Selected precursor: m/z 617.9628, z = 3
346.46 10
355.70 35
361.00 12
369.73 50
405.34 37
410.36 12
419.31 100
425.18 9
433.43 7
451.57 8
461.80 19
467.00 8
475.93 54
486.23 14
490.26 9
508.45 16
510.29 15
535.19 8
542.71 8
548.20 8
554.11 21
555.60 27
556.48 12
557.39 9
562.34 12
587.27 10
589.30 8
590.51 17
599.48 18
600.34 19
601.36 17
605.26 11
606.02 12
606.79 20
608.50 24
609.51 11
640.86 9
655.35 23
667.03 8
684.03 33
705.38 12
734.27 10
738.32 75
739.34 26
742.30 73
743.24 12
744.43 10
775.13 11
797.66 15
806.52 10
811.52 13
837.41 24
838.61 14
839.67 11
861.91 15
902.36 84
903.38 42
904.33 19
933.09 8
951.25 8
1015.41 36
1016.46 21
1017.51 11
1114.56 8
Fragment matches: 419.31 -> b7++ | 902.36 -> y7+ | 738.32 -> b6+ | 742.30 -> y6+ | 475.93 -> b8++ | 369.73 -> b6++ | 903.38 -> y7+ iso1 | 1015.41 -> y8+ | 684.03 -> y11++ | 739.34 -> b6+ iso1 | 837.41 -> b7+ | 655.35 -> y5+ | 1016.46 -> y8+ iso1 | 599.48 -> b10++ | 508.45 -> y8++ | 486.23 -> b4+ | 743.24 -> y6+ iso1 | 410.36 -> b7-H2O++ | 705.38 -> b12-H2O++ | 425.18 -> y3+ | 640.86 -> b11-H2O++ | 1114.56 -> y9+ | 451.57 -> y7++ | 433.43 -> b11+++
First choice: ITRDDHVIC(+57.02)STEYSR - 99%
Modified residues: carbamidomethylation on C9
Monoisotopic mass: 1850.8581 Da
Precursor error: +4.6 ppm
Explained intensity: 58%
Backbone bonds with an ion: 8 of 14
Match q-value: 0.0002
Neutral mass: 1850.867 Da

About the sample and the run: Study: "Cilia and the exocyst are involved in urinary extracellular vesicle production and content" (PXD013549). The sample was obtained from Canis lupus familiaris. Recorded for this sample: strain: MDCK; material: extracellular vesicles from conditioned medium; medium: MEM with 5% exosome-depleted FBS; extract: ultracentrifugation pellet, tryptic digest. The protein sample was treated with trypsin for digestion. Spectra were acquired on LTQ Orbitrap Elite. Fragment masses are of low resolution, good to about 0.5 m/z.